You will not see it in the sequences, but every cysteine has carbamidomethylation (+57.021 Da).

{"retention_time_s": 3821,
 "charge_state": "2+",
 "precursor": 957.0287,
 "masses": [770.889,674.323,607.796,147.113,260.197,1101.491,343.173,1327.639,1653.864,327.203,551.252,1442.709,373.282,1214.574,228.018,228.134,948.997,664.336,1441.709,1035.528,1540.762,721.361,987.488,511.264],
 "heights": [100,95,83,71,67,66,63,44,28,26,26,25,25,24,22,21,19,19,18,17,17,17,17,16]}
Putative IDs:
  RGEPAYPSENILNVLLK	0.99
Molecular formula: C86H141N23O26
Error: +0.5 ppm
Matched intensity: 87%
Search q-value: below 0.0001
Residues whose order the peaks leave open: R1-E3, P4-A5, P7-N10
Fragment annotation:
y1: 147.113
y2: 260.197
y3: 373.282
b3: 343.173
b5: 511.264
b6: 674.323
b10: 1101.491
b10^2: 551.252
b11: 1214.574
b11^2: 607.796
b12^2: 664.336
b13: 1441.709
b13^2: 721.361
b14: 1540.762
b14^2: 770.889
b15: 1653.864
int. NI: 228.134
int. LNV: 327.203
b13 13C: 1442.709

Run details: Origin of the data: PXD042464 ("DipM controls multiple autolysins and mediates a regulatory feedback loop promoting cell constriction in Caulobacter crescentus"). The sample was obtained from Caulobacter vibrioides. The proteins were cleaved with trypsin. Measured on Q Exactive Plus (HCD).